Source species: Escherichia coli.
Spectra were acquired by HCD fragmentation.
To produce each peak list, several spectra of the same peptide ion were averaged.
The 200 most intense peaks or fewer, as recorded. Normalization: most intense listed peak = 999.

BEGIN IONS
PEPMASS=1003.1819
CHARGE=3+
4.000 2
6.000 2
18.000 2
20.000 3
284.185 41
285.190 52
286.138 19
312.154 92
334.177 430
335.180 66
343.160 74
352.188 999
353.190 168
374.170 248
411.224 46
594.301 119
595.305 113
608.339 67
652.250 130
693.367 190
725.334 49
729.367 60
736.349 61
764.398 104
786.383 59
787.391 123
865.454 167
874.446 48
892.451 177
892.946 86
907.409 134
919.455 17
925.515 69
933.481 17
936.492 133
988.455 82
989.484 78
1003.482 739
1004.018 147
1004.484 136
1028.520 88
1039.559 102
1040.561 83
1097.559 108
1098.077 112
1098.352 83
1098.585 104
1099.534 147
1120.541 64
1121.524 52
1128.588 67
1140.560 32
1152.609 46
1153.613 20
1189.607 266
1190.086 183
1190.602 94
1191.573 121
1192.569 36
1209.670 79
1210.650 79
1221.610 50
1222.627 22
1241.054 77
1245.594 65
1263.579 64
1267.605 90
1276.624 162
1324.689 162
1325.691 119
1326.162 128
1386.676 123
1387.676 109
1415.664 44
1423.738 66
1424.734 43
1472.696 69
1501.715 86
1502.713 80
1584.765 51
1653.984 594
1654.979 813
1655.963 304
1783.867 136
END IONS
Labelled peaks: 608.34 [y5] | 925.52 [y8] | 1039.56 [y9] | 1209.67 [y11] | 1324.69 [y12] | 1423.74 [y13] | 919.46 [b9] | 1120.54 [b11] | 1267.61 [b12] | 736.35 [b14(2+)] | 1584.77 [b15] | 787.39 [b8-17] | 989.48 [b10-17] | 1191.57 [b23-18(2+)] | 1040.56 [y9 M+1] | 1325.69 [y12 M+1] | 1424.73 [y13 M+1]
Likeliest peptide: VGGVATYRN(deam)SNFFGLVDGLNFAVQYLGK 50%; else VGGVATYRNSN(deam)FFGLVDGLNFAVQYLGK 40%
Protein: Outer membrane porin F (ompF, P02931)
Residues: 155-182
Species: Escherichia coli